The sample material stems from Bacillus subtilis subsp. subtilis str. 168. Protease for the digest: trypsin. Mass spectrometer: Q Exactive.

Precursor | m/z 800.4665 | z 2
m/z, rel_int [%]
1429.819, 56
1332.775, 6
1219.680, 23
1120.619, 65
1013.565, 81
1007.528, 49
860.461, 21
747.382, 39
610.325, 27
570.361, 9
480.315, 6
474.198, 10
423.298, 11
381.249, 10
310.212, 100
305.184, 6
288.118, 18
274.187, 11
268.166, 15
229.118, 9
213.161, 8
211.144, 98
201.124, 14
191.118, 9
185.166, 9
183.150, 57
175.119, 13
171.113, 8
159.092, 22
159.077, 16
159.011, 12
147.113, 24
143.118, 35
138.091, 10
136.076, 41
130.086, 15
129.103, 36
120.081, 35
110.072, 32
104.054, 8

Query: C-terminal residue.
K = lysine.

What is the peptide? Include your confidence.
AVPLVIFIHGFTSAK
Estimated probability: 99%

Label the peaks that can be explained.
110.072 imm H
120.081 imm F
129.103 y1-H2O
130.086 y1-NH3
143.118 a2
147.113 y1
159.077 int. SA
171.113 b2
183.150 int. PL-CO
185.166 int. LV-CO
201.124 y2-NH3
211.144 int. PL
213.161 int. LV
268.166 b3
305.184 y3
310.212 int. VPL
381.249 b4
423.298 int. PLVI
480.315 b5
570.361 int. PLVIF
610.325 y6
747.382 y7
860.461 y8
1007.528 y9
1120.619 y10
1219.680 y11
1332.775 y12
1429.819 y13

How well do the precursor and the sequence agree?
The computed m/z is 800.4665; the error is therefore 0.0 ppm.

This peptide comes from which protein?
Putative esterase YitV (yitV, P70948), residues 26 to 40.

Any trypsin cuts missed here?
Zero.